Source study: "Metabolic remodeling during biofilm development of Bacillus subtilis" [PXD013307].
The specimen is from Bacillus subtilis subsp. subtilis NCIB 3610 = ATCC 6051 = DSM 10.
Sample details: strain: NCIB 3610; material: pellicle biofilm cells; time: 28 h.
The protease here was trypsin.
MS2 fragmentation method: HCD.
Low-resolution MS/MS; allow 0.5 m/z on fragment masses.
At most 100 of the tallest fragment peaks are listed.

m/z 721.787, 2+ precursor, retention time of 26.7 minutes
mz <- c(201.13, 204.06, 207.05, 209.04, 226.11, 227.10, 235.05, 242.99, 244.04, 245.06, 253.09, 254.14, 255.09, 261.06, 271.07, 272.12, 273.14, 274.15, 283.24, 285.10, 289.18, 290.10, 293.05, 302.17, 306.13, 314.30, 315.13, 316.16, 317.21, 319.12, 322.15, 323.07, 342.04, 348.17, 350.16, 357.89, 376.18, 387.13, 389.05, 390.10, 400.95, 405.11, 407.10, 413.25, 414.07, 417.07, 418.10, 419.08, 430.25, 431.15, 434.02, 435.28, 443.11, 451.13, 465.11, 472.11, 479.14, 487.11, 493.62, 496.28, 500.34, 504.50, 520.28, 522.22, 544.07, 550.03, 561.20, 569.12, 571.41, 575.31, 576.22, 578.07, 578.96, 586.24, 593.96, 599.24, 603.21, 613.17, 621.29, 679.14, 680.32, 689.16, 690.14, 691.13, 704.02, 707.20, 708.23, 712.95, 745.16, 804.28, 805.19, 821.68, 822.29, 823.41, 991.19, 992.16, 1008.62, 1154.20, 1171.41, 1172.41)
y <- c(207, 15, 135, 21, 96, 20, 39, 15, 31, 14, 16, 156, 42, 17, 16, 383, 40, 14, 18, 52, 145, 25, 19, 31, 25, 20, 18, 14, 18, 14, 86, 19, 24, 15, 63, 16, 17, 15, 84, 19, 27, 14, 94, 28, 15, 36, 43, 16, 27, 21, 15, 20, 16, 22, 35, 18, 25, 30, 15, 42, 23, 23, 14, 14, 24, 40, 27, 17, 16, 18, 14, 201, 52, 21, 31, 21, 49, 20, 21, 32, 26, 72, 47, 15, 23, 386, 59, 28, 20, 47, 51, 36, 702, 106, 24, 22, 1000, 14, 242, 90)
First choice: EAAYWDEC(cam)ENR, probability 0.99
Modified residues: carbamidomethylation on C8; Formula: C60H83N17O23S; Calculated mass: 1441.5568 Da; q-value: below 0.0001; Measured neutral mass: 1441.559 Da; Order not shown by the fragments: E1-A2, E7-C8, N10-R11
Ions assigned:
1008.62,y(7)
822.29,y(6)
707.20,y(5)
272.12,b(3)
1171.41,y(8)
201.13,b(2)
254.14,b(3)-H2O
289.18,y(2)
823.41,y(6) 13C
407.10,a(4)
1172.41,y(8) 13C
708.23,y(5) 13C
805.19,y(6)-NH3
603.21,b(5)-H2O
804.28,y(6)-H2O
418.10,y(3)
417.07,b(4)-H2O
244.04,a(3)
561.20,y(4)-NH3
621.29,b(5)
586.24,y(8)++
435.28,b(4)
419.08,y(3) 13C